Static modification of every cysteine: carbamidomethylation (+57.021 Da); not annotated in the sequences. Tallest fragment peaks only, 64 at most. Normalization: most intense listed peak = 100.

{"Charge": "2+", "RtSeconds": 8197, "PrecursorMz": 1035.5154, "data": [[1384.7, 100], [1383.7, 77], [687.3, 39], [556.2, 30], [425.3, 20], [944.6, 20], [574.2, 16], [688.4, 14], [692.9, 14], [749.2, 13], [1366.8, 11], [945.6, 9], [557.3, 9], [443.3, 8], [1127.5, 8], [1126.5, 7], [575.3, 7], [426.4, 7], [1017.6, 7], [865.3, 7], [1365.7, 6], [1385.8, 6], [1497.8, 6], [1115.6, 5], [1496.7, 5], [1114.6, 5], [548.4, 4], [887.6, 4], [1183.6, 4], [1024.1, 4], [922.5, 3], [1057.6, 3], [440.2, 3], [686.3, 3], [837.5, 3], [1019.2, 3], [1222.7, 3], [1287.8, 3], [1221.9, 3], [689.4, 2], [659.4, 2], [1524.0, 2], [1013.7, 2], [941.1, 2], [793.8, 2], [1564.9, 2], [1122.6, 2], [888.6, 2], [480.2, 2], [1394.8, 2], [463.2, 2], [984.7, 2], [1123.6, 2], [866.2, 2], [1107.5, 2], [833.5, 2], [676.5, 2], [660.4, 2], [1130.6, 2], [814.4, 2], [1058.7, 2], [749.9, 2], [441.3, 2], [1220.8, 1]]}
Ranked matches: {"[Gln->pyro-Glu]-QMVTMIPGDGIGPEISQSVK": "90%"}
Mods: cyclisation to pyroglutamate on the N-terminus; Calculated monoisotopic mass: 2069.0173 Da; Bonds covered: 7 of 19; Residues the ladder does not order: Q1-M5, P7-D9, P13-I15, S16-K20
Peak annotations:
ion	m/z
b4-H2O	425.3
b4-H2O isotope	426.4
b4 or y4-H2O	443.3
y5	548.4
b5-H2O	556.2
b5	574.2
b5 isotope	575.3
a6	659.4
b6	687.3
b6 isotope	688.4
y15 2+	749.2
y8	887.6
y8 isotope	888.6
y9	944.6
y9 isotope	945.6
y10	1057.6
y10 isotope	1058.7
y11	1114.6
b11	1126.5
b12	1183.6
y14-H2O	1365.7
y14-NH3	1366.8
y14	1383.7
y15	1496.7
y15 isotope	1497.8

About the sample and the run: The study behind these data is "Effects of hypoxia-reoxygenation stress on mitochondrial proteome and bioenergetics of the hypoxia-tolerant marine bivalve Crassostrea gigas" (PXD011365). The biological material was derived from Magallana gigas. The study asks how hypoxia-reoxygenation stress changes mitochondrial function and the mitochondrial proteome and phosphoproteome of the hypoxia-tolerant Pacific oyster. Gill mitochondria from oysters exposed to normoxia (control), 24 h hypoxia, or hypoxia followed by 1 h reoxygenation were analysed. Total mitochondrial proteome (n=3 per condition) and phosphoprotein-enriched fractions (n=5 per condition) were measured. Recorded for this sample: material: gill mitochondria; extract: phosphoprotein-enriched mitochondrial proteins. Enzyme used for proteolysis: trypsin. MS2 fragmentation method: CID. MS2 resolution: low (0.5 m/z tolerance).